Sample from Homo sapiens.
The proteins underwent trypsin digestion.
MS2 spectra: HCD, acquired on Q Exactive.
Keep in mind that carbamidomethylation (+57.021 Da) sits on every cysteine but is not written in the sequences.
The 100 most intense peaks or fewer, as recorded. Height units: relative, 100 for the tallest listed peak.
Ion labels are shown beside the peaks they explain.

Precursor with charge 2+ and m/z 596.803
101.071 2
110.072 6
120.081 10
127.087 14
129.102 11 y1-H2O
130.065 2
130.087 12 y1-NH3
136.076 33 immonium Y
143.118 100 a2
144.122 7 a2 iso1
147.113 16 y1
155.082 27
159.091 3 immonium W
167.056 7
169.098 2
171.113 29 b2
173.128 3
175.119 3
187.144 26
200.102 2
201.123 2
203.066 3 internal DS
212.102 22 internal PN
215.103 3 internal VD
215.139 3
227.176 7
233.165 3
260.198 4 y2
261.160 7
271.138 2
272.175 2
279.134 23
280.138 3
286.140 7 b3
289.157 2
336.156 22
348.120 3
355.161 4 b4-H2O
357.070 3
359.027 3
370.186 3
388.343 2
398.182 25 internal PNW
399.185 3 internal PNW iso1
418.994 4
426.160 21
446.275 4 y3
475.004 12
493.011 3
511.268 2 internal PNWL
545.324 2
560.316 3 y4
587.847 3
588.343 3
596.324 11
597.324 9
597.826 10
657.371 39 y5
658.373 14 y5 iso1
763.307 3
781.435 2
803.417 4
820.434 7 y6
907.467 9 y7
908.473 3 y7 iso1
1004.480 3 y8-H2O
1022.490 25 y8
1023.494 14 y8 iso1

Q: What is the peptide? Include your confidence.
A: AVDSYPNWLK [99%]